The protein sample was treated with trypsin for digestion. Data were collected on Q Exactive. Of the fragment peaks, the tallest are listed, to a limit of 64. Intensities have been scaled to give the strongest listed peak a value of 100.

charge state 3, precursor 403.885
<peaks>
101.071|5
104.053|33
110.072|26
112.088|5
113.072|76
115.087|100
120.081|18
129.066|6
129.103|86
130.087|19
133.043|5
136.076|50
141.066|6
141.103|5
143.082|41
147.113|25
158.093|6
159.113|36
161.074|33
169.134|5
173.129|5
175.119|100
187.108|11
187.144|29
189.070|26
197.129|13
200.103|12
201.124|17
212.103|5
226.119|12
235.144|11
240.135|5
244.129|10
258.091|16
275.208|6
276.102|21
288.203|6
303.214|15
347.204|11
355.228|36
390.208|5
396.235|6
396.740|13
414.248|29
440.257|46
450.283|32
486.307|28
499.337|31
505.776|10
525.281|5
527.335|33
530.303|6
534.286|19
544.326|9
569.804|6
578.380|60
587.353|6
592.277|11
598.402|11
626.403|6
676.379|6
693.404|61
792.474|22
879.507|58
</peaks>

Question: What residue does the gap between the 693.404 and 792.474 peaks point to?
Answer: The gap is 99.070, which matches valine (V), residue mass 99.068.

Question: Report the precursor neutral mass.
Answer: 1208.633 Da. Working: subtract the proton mass 1.00728 from the m/z, then multiply by 3.

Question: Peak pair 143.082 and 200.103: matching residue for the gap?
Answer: The spacing comes out at 57.021. That corresponds to glycine (G), residue mass 57.021.

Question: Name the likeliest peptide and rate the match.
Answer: AAGMSVDKFKR
Reliability: 99%
Not ruled out: none close

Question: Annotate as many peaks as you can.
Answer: 101.071 = internal AG-CO, 104.053 = immonium M, 112.088 = immonium R-NH3, 115.087 = a2, 120.081 = immonium F, 129.066 = internal AG, 143.082 = b2, 158.093 = y1-NH3, 159.113 = internal SV-CO, 161.074 = internal GM-CO, 175.119 = y1, 187.108 = internal SV, 189.070 = internal GM, 200.103 = b3, 244.129 = internal DK, 258.091 = internal GMS-H2O, 276.102 = internal GMS, 303.214 = y2, 347.204 = y5++, 396.740 = y6++, 440.257 = y7++, 450.283 = y3, 505.776 = y8++, 525.281 = y9-H2O++, 534.286 = y9++, 569.804 = y10++, 578.380 = y4, 676.379 = y5-NH3, 693.404 = y5, 792.474 = y6, 879.507 = y7

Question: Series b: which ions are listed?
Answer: b2 and b3.